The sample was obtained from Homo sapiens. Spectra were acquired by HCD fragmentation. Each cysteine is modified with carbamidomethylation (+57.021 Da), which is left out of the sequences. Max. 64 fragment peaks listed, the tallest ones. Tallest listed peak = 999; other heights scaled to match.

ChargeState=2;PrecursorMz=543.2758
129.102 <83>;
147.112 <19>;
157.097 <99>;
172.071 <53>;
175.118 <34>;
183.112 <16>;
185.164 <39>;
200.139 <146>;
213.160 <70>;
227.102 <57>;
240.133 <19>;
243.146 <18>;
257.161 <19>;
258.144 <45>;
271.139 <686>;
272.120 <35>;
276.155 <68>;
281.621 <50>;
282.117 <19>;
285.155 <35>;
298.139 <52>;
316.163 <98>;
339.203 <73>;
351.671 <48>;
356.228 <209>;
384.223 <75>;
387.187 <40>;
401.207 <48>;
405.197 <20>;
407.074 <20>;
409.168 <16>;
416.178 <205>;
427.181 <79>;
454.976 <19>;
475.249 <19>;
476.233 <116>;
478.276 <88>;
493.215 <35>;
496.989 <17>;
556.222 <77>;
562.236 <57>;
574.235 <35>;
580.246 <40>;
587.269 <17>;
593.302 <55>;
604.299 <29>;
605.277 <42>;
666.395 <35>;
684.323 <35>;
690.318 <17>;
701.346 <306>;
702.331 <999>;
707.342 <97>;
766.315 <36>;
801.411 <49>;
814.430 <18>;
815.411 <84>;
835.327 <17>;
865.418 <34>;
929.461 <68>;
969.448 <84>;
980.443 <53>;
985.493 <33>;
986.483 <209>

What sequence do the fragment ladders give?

With m/z 543.2758 and charge 2+, the precursor has a neutral mass of 1084.537 Da.

y ladder as read from the C-terminus, with water plus a proton (19.018) as the base:
y1 147.112: +128.094 = K
y2 276.155: +129.043 = E
y3 405.197: +129.042 = a mass that would fit E
y4 476.233: +71.036 = A
y5 605.277: +129.044 = E
y6 702.331: +97.054 = P
y7 815.411: +113.080 = L/I
y8 929.461: +114.050 = N
y9 986.483: +57.022 = G
From the last y ion up to MH+: 99.06 = V

b series read N-terminus first; origin at a proton (1.007):
b? 157.097: +156.090 = perhaps R, or G + V (order unknown)
b? 271.139: +114.042 = N
b? 384.223: +113.084 = L/I

These singly charged ions give only part of the sequence: VGNLPEA(129.042 Da)EK. Leu and Ile weigh the same, so both are written L.

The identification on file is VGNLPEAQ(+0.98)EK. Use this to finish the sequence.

129.042 = Q(+0.98) (calculated 129.043)
Whole peptide: calculated 1084.540 Da, measured 1084.537.

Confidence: high
Explained peaks: y6 = 702.33; b3 = 271.14; a4 = 356.23; y9 = 986.48; y4 = 476.23; b2 = 157.10; y9-17 = 969.45; y7 = 815.41; a2 = 129.10; internal-PEAQ(+0.98) = 427.18; internal-PEAQ(+0.98)E = 556.22; b4 = 384.22; y2 = 276.16; y8 = 929.46; internal-PE = 227.10; internal-GN = 172.07; internal-PEA = 298.14; y6^2 = 351.67; y2-18 = 258.14; y5 = 605.28; y3-18 = 387.19; y6-18 = 684.32; internal-GNL = 285.16; y3 = 405.20; y1 = 147.11; a3 = 243.15; y5-18 = 587.27